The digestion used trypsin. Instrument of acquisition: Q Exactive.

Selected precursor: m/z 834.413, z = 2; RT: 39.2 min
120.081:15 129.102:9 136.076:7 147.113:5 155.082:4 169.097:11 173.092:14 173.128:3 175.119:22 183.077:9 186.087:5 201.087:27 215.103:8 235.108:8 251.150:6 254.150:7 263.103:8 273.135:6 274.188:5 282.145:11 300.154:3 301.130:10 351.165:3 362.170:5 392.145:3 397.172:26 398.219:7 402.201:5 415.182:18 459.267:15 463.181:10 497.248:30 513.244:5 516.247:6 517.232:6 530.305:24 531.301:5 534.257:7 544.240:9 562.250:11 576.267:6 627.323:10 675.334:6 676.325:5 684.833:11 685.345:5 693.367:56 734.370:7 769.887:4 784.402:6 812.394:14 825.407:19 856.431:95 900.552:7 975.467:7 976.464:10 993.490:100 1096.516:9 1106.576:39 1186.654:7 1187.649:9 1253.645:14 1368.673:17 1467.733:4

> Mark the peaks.
175.119 (y(1)) | 274.188 (y(2)) | 459.267 (y(4)) | 530.305 (y(5)) | 693.367 (y(6)) | 856.431 (y(7)) | 993.490 (y(8)) | 497.248 (y(8)++) | 1106.576 (y(9)) | 1253.645 (y(10)) | 627.323 (y(10)++) | 1368.673 (y(11)) | 684.833 (y(11)++) | 1467.733 (y(12)) | 734.370 (y(12)++) | 769.887 (y(13)++) | 201.087 (b(2)) | 300.154 (b(3)) | 415.182 (b(4)) | 562.250 (b(5)) | 675.334 (b(6)) | 812.394 (b(7)) | 976.464 (y(8)-NH3) | 676.325 (y(11)-NH3++) | 183.077 (b(2)-H2O) | 282.145 (b(3)-H2O) | 397.172 (b(4)-H2O) | 544.240 (b(5)-H2O) | 173.092 (a(2)) | 534.257 (a(5)) | 784.402 (a(7)) | 825.407 (precursor-H2O++) | 186.087 (internal-GQ) | 215.103 (internal-VD) | 235.108 (internal-YA) | 251.150 (internal-LH) | 263.103 (internal-DF) | 273.135 (internal-HY-CO) | 301.130 (internal-HY) | 362.170 (internal-VDF) | 398.219 (internal-FLH) | 513.244 (internal-DFLH) | 120.081 (imm F) | 136.076 (imm Y)

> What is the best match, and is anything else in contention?
1. EAVDFLHYYAGQVR (prob. 0.99)

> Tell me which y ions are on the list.
y1, y2, y4, y5, y6, y7, y8, y9, y10, y11, y12 and y13.

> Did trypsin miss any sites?
Zero missed sites.